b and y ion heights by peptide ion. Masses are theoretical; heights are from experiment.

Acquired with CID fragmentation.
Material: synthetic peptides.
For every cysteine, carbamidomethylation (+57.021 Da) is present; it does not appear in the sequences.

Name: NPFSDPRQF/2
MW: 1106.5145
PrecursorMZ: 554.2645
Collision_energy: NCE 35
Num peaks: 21
166.086 39 y1
212.103 7 b2
274.153 2 y4(2+)
294.145 12 y2
331.666 6 y5(2+)
359.171 19 b3
375.182 4 y6(2+)
407.696 10 b7(2+)
446.203 9 b4
448.717 28 y7(2+)
450.246 5 y3
471.725 100 b8(2+)
497.243 60 y8(2+)
547.299 100 y4
561.230 10 b5
658.283 5 b6
662.326 19 y5
749.358 40 y6
814.384 7 b7
896.426 9 y7
942.443 26 b8

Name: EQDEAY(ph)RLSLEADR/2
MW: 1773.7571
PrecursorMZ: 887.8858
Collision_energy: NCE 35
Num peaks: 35
258.108 3 b2
290.146 13 y2
361.183 70 y3
373.135 18 b3
402.217 9 y7(2+)
480.267 13 y8(2+)
486.677 28 b7(2+)
490.226 71 y4
502.178 7 b4
543.219 21 b8(2+)
573.215 7 b5
601.782 26 y9(2+)
603.310 44 y5
637.300 49 y10(2+)
643.277 14 b10(2+)
690.342 61 y6
701.822 100 y11(2+)
743.317 20 b12(2+)
759.335 90 y12(2+)
800.830 27 b13(2+)
803.426 50 y7
816.245 41 b6
823.365 66 y13(2+)
959.527 16 y8
972.346 13 b7
1085.430 13 b8
1172.462 9 b9
1202.557 14 y9
1273.594 12 y10
1285.546 11 b10
1402.636 5 y11
1414.589 15 b11
1485.626 13 b12
1517.663 1 y12
1600.653 33 b13

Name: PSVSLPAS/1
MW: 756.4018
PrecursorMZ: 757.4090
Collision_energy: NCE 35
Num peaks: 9
274.140 18 y3
284.160 7 b3
371.193 9 b4
387.224 7 y4
474.256 3 y5
484.277 100 b5
573.324 2 y6
581.329 5 b6
652.366 15 b7

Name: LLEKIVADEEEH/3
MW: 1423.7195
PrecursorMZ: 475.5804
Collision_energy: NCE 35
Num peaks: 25
156.077 1 y1
227.175 17 b2
242.660 1 b4(2+)
285.119 3 y2
329.619 5 y5(2+)
348.736 3 b6(2+)
356.218 2 b3
365.138 6 y6(2+)
384.255 6 b7(2+)
414.162 10 y3
441.768 3 b8(2+)
484.313 2 b4
506.290 2 b9(2+)
535.262 11 y9(2+)
543.205 8 y4
570.811 3 b10(2+)
597.397 3 b5
599.783 100 y10(2+)
656.325 64 y11(2+)
658.231 17 y5
696.465 7 b6
729.269 13 y6
767.503 5 b7
828.337 3 y7
941.421 3 y8

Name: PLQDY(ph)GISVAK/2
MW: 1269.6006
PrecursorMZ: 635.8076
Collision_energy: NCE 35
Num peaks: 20
211.144 12 b2
218.150 17 y2
317.218 8 y3
339.203 22 b3
404.250 40 y4
454.230 74 b4
517.334 4 y5
530.739 35 y9(2+)
574.356 21 y6
587.281 35 y10(2+)
697.259 9 b5
754.281 5 b6
817.386 100 y7
867.365 24 b7
932.412 79 y8
954.397 8 b8
1053.465 6 b9
1060.471 11 y9
1124.502 11 b10
1173.555 10 y10

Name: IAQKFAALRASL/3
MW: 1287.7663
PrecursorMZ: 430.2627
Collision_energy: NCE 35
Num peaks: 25
132.102 2 y1
185.128 19 b2
219.134 2 y2
280.182 9 y5(2+)
290.171 2 y3
294.679 3 b5(2+)
313.187 4 b3
315.700 21 y6(2+)
330.197 7 b6(2+)
351.219 7 y7(2+)
365.716 6 b7(2+)
422.258 7 b8(2+)
446.272 13 y4
488.801 15 y9(2+)
500.309 7 b9(2+)
535.827 6 b10(2+)
552.830 93 y10(2+)
559.356 25 y5
579.343 23 b11(2+)
588.350 100 b5
630.393 20 y6
659.388 8 b6
701.430 5 y7
730.425 5 b7
848.499 3 y8

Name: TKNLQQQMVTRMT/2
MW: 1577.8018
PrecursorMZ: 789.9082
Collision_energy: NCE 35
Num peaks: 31
230.150 6 b2
344.193 11 b3
357.201 2 b6(2+)
369.685 1 y6(2+)
407.207 25 y3
421.230 2 b7(2+)
457.277 12 b4
486.750 2 b8(2+)
497.744 2 y8(2+)
508.255 66 y4
536.284 2 b9(2+)
585.336 15 b5
586.808 4 b10(2+)
607.323 45 y5
618.315 3 y10(2+)
664.859 93 b11(2+)
675.337 4 y11(2+)
713.394 26 b6
730.379 100 b12(2+)
738.364 42 y6
739.384 48 y12(2+)
841.453 13 b7
866.422 55 y7
972.493 21 b8
994.481 77 y8
1071.562 44 b9
1122.539 63 y9
1172.609 17 b10
1235.624 47 y10
1328.710 1 b11
1349.666 90 y11

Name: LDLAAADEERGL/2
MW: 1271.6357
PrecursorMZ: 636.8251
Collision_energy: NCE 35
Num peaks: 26
189.123 1 y2
229.118 6 b2
342.202 16 b3
345.224 12 y3
395.190 4 y7(2+)
413.239 19 b4
466.228 5 y9(2+)
474.267 16 y4
484.277 32 b5
522.770 39 y10(2+)
542.767 40 b10(2+)
555.314 31 b6
571.278 26 b11(2+)
580.283 4 y11(2+)
603.310 20 y5
670.341 12 b7
718.337 65 y6
789.374 100 y7
799.383 8 b8
860.411 91 y8
928.426 8 b9
931.448 34 y9
1044.532 10 y10
1084.527 9 b10
1141.548 4 b11
1159.559 3 y11

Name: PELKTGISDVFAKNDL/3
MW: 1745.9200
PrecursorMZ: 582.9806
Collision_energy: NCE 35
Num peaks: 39
227.103 10 b2
245.137 2 y4(2+)
247.129 3 y2
280.656 2 y5(2+)
313.679 1 b6(2+)
340.187 7 b3
354.190 12 y6(2+)
361.172 4 y3
370.221 5 b7(2+)
403.724 2 y7(2+)
413.737 5 b8(2+)
461.237 6 y8(2+)
468.282 13 b4
471.251 62 b9(2+)
489.267 20 y4
504.753 9 y9(2+)
520.785 39 b10(2+)
560.304 60 y5
561.295 36 y10(2+)
569.329 11 b5
594.319 6 b11(2+)
626.351 6 b6
629.838 5 b12(2+)
640.330 2 y12(2+)
693.885 8 b13(2+)
704.378 11 y13(2+)
707.372 100 y6
739.435 12 b7
750.906 15 b14(2+)
760.920 55 y14(2+)
806.441 12 y7
808.420 77 b15(2+)
825.441 15 y15(2+)
826.467 11 b8
921.468 10 y8
941.494 12 b9
1008.500 4 y9
1040.562 8 b10
1258.668 1 b12

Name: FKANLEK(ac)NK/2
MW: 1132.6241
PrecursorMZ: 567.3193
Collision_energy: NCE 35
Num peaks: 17
231.129 6 b4(2+)
261.156 3 y2
276.171 19 b2
347.208 7 b3
431.261 12 y3
461.251 3 b4
493.785 17 y8(2+)
494.267 7 b8(2+)
560.304 16 y4
574.335 3 b5
673.388 10 y5
703.377 7 b6
787.431 26 y6
858.468 100 y7
873.483 7 b7
986.563 3 y8
987.526 7 b8

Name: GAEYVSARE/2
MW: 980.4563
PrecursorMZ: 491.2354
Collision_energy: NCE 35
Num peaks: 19
148.060 6 y1
231.619 2 y4(2+)
258.108 11 b3
281.153 1 y5(2+)
304.162 16 y2
362.685 3 y6(2+)
375.199 30 y3
417.709 31 b8(2+)
421.172 31 b4
427.206 29 y7(2+)
462.231 100 y4
462.725 23 y8(2+)
520.240 63 b5
561.299 49 y5
607.272 24 b6
678.309 9 b7
724.362 34 y6
834.410 40 b8
853.405 4 y7

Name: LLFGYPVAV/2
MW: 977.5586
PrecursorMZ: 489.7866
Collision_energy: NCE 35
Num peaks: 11
189.123 6 y2
227.175 2 b2
374.244 2 b3
385.245 81 y4
431.265 34 b4
548.308 2 y5
594.329 100 b5
605.329 3 y6
752.398 2 y7
790.450 14 b7
861.487 21 b8